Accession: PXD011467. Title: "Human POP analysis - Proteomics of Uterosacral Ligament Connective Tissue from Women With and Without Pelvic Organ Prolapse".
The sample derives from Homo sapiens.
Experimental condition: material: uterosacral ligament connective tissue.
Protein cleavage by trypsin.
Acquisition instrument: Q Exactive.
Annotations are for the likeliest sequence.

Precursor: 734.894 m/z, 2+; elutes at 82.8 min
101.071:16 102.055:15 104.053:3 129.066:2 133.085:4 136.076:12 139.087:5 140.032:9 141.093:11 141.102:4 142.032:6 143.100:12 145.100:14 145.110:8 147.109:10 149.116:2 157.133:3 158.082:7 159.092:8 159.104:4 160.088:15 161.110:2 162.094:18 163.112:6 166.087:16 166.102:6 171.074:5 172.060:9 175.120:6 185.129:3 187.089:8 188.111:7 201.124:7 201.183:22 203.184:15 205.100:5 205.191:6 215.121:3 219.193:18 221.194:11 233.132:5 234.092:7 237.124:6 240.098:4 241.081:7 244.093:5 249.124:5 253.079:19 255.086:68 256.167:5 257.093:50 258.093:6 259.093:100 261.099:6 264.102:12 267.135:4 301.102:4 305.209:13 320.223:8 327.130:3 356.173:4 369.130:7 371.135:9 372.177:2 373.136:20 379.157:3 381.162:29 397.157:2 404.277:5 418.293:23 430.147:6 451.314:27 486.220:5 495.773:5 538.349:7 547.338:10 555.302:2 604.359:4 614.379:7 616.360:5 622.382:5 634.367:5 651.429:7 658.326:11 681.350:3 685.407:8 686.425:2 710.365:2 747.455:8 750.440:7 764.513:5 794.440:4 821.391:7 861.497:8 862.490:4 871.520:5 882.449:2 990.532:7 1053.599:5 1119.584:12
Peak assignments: 166.09: y1 | 237.12: y2 | 418.29: b1 | 547.34: b2 | 634.37: b3 | 747.46: b4 | 861.50: b5 | 990.53: b6 | 1119.58: b7 | 616.36: b3-H2O | 102.06: Imm-E
Possible peptides:
- (+304.21)-IESLNEEIAF - good
Calculated monoisotopic mass: 1467.7764 Da
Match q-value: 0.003
Protein match: Desmin (DES, P17661)
Residues: 229-238
Order not shown by the fragments: none